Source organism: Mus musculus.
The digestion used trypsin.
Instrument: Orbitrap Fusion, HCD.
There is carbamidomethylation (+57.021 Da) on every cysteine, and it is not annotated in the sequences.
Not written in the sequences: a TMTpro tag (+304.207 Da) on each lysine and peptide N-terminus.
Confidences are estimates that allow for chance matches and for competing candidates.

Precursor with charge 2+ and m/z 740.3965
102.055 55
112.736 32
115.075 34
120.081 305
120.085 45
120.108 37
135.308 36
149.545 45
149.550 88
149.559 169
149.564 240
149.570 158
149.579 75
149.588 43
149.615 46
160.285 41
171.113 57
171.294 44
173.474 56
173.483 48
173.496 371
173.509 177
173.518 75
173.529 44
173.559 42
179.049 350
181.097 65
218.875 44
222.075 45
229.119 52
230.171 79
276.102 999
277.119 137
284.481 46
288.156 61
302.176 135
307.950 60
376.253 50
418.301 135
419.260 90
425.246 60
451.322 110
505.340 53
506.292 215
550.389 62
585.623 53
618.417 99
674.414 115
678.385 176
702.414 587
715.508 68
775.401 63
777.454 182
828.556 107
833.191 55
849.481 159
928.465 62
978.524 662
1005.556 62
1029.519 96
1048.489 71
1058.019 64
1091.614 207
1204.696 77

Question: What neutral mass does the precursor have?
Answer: (m/z − 1.00728) × 2 = 1478.778 Da.

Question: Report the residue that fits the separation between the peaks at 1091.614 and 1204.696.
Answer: The distance between the peaks is 113.082, which fits the residue mass of leucine or isoleucine (L/I), 113.084.

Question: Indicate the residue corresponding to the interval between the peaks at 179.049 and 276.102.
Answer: Difference 97.053, in line with proline (P) (residue mass 97.053).

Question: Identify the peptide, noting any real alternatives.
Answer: NSPVFELLPC
Confidence: confident, 99%

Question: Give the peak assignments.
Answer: 179.05 (y1), 276.10 (y2), 419.26 (b1), 506.29 (b2), 702.41 (b4), 849.48 (b5), 978.52 (b6), 1091.61 (b7), 1204.70 (b8), 674.41 (a4), 277.12 (FE internal), 102.06 (immonium E), 120.08 (immonium F)

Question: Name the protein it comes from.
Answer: Aladin (Aaas, P58742), residues 435 to 444.

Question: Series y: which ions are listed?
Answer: y1 and y2.

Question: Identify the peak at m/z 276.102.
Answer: m/z 276.102 is y2: the last 2 residues (PC), charge 1+.